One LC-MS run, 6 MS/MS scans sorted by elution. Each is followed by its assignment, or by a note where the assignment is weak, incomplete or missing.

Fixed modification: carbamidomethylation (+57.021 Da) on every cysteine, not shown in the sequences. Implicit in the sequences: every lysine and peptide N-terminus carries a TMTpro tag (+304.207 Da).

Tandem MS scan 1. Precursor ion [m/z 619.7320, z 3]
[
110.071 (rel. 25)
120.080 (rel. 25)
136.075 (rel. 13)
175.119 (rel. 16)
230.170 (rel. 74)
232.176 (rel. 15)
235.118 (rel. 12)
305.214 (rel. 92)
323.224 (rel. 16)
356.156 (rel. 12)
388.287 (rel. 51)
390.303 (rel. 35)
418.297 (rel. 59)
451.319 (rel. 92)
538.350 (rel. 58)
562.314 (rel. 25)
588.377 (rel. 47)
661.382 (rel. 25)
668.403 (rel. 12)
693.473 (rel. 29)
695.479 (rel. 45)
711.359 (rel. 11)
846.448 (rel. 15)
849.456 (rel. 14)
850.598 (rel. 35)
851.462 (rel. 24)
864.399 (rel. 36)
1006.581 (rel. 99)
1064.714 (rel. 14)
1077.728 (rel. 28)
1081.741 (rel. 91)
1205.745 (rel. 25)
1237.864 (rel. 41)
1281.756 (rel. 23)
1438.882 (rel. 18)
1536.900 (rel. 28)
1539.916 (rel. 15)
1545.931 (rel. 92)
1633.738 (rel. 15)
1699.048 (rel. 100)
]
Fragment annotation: {"y1+ +K": 451.32, "y2+ +S": 538.35, "y7+": 1006.58, "y8+ +K": 1438.88, "b1+ +I": 418.30, "b2+ +K": 850.60, "b6+": 1205.75, "a1+": 390.30, "internal-PGSN": 356.16, "cleaved tag": 305.21}
Possible peptides:
1. IKPGSNISK with an M+1 precursor (99%)

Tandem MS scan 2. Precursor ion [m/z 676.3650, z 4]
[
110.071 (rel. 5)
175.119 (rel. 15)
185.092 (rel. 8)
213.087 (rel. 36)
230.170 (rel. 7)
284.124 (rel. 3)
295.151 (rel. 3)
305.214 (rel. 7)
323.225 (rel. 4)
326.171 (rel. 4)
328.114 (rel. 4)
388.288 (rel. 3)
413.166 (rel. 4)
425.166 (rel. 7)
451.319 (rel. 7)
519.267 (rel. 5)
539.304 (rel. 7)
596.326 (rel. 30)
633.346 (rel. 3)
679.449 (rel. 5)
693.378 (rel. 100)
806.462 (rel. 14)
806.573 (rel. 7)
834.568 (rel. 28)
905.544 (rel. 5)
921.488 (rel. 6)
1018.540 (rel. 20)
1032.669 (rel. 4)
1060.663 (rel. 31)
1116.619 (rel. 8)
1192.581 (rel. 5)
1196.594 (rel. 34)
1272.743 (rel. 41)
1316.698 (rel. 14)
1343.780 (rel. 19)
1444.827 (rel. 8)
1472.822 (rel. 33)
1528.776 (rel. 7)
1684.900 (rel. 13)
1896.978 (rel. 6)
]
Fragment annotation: {"y1+ +R": 175.12, "y5+": 539.30, "y6+ +G": 596.33, "y7+ +P": 693.38, "y8+ +L": 806.46, "y9+ +D": 921.49, "y10+ +P": 1018.54, "b2+ +PK": 834.57, "b4+ +PE": 1060.66, "b6+ +PD": 1272.74, "b7+ +A": 1343.78, "b8+ +E": 1472.82, "b10+ +PD": 1684.90, "b12+ +PD": 1896.98, "y2-NH3+": 295.15, "a2+": 806.57, "a4+": 1032.67, "a8+": 1444.83, "internal-PD-CO": 185.09, "internal-PD": 213.09, "internal-PDA": 284.12, "internal-PDL": 326.17, "internal-DPD": 328.11, "internal-EPDA": 413.17, "internal-PDPD": 425.17, "internal-PGGGLH": 519.27, "Imm-H": 110.07, "cleaved tag": 305.21}
Possible peptides:
1. PKPEPDAEPDPDLPGGGLHR (99%)

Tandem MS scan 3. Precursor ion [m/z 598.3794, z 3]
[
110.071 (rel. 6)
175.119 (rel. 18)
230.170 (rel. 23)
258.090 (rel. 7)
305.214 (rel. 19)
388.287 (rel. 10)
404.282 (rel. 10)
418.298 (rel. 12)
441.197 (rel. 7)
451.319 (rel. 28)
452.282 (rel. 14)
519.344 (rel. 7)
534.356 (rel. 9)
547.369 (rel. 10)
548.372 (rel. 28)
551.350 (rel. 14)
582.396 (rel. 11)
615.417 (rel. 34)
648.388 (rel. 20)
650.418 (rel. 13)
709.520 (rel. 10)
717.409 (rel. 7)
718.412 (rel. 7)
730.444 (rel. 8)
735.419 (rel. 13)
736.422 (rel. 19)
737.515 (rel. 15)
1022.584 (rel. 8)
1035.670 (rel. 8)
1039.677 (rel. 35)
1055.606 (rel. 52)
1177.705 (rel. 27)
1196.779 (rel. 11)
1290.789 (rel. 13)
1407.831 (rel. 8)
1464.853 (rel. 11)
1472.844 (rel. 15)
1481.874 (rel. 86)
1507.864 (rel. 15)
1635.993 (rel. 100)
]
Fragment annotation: {"y1+ +R": 175.12, "y5+": 615.42, "y6+ +D": 730.44, "y9+ +PVE": 1055.61, "b1+ +K": 737.52, "b5+": 1177.71, "b6+ +I": 1290.79, "a1+": 709.52, "internal-PVED": 441.20, "cleaved tag": 305.21}
Possible peptides:
1. KPVEDIILTR with an M+1 precursor (99%)

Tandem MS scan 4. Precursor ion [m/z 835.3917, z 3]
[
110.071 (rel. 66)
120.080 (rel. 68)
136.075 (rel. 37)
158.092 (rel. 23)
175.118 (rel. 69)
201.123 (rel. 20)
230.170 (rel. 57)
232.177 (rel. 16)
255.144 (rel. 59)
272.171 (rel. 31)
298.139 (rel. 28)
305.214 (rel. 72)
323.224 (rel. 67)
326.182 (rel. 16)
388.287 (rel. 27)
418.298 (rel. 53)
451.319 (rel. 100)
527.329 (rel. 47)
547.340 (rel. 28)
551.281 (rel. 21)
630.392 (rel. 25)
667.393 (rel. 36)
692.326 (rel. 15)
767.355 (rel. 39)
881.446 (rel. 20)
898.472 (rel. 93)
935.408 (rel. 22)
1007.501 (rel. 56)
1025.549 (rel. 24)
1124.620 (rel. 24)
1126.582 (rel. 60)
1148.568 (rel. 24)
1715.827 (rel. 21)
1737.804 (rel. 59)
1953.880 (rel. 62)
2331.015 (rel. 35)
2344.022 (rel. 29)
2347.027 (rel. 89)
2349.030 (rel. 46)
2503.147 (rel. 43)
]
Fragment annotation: {"y1+ +R": 175.12, "y2+ +P": 272.17, "y5+ +ALA": 527.33, "y9+": 898.47, "y11+ +LD": 1126.58, "y16+": 1737.80, "y18+ +TD": 1953.88, "b2+ +MD": 551.28, "b4+ +TD": 767.36, "y1-NH3+": 158.09, "y2-NH3+": 255.14, "y3-NH3+": 326.18, "y9-NH3+": 881.45, "cleaved tag": 305.21}
Possible peptides:
1. MDTDLETMDLDQGGEALAPR plus a sodium ion in place of a proton (+21.982 Da), site not determined (40%)

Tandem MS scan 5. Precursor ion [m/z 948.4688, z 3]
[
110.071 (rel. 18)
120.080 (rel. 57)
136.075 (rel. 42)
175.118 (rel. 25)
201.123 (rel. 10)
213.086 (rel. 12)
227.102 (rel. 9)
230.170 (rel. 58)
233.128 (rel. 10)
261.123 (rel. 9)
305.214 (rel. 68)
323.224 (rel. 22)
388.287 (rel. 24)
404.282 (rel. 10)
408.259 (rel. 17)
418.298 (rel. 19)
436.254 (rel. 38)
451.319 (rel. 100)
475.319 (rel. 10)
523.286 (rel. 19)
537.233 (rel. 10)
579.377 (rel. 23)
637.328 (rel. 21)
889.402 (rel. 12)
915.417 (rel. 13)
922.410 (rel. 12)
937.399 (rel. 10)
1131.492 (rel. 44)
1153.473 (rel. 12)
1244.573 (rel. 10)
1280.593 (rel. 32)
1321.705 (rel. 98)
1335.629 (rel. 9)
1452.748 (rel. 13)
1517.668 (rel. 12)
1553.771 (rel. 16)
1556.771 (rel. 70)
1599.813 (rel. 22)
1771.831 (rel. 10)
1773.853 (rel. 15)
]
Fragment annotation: {"y1+ +K": 451.32, "y2+ +Q": 579.38, "y8+": 1321.71, "y9+ +M": 1452.75, "y10+ +F": 1599.81, "b1+ +M": 436.25, "b2+ +S": 523.29, "b3+ +N": 637.33, "b5+ +YD": 915.42, "b7+ +TD": 1131.49, "b8+ +L": 1244.57, "a1+": 408.26, "internal-PY-CO": 233.13, "internal-PY": 261.12, "Imm-F": 120.08, "Imm-Y": 136.08, "cleaved tag": 305.21}
Possible peptides:
1. MSNYDTDLFMPYFEAIQK + a sodium ion in place of a proton (+21.982 Da) (site open) (90%)

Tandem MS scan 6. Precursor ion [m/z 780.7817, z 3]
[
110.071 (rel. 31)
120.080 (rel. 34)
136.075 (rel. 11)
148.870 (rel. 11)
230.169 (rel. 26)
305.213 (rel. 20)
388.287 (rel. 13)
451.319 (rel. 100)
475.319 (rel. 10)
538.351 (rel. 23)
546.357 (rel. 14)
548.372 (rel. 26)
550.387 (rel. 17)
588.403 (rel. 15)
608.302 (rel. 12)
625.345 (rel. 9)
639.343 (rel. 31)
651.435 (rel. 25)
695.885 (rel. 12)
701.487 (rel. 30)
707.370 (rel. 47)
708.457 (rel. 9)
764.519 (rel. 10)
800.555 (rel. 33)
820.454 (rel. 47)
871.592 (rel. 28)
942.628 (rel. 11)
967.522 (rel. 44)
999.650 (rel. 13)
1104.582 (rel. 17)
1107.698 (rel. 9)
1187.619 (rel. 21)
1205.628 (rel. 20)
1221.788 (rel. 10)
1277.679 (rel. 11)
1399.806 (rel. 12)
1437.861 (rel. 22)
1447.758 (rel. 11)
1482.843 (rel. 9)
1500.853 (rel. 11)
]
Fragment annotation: {"y1+ +K": 451.32, "y2+ +V": 550.39, "y3+ +T": 651.44, "y4+ +L": 764.52, "b3+ +DMG": 608.30, "b4+ +V": 707.37, "b5+ +I": 820.45, "b6+ +F": 967.52, "b7+ +H": 1104.58, "b8+ +T": 1205.63, "b10+ +IE": 1447.76, "b8-H2O+": 1187.62, "Imm-H": 110.07, "Imm-F": 120.08, "cleaved tag": 305.21}
Possible peptides:
1. DMGVIFHTIEQLTVK with an M+1 precursor (99%)

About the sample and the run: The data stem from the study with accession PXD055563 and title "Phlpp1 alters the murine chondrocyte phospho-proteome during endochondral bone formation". Sample organism: Mus musculus. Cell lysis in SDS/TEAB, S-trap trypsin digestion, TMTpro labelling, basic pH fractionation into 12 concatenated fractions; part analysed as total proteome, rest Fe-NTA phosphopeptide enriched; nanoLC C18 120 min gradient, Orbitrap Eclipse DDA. Experimental condition: material: chondrocytes; extract: total protein (unenriched); fraction: 10. Proteins were proteolysed with trypsin.